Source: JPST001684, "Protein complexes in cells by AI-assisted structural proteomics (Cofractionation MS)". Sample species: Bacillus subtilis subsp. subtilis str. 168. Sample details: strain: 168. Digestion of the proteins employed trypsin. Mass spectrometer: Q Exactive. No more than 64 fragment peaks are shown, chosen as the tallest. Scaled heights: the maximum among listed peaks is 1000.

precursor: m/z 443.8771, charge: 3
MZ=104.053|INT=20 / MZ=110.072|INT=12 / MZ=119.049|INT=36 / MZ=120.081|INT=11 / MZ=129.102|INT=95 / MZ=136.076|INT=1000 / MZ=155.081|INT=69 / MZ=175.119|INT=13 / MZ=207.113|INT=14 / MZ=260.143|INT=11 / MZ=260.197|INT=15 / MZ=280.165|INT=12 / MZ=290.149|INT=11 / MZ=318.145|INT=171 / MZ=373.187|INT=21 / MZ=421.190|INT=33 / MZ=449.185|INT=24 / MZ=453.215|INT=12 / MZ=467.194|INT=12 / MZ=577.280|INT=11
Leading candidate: QAEIADDGFHAR
Probability correct: 0.60
Peak assignments: y1 = 175.119; immonium H = 110.072; immonium F = 120.081